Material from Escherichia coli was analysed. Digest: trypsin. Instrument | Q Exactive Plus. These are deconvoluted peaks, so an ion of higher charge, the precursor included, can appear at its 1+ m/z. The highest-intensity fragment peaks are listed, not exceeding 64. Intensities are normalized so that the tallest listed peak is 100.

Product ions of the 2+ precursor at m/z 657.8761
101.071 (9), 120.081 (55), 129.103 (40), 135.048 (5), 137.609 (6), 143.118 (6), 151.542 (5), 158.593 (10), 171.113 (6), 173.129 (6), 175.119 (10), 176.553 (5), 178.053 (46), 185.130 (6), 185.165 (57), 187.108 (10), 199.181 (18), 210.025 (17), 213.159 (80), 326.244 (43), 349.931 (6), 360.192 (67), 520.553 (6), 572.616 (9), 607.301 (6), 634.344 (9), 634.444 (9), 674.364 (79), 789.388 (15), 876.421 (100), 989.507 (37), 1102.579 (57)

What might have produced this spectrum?
LVLLSDPVTMAR
Match confidence: 99%

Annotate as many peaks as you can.
175.119 (y1); 185.165 (a2); 213.159 (b2); 326.244 (b3); 674.364 (y6); 789.388 (y7); 876.421 (y8); 989.507 (y9); 1102.579 (y10)

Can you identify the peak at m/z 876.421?
m/z 876.421 = y8; the last 8 residues (SDPVTMAR), charge 1+.

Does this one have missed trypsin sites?
No missed sites.

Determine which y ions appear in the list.
y1, y6, y7, y8, y9 and y10.

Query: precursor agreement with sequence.
Referenced to the computed m/z of 657.8761, the error is 0.0 ppm.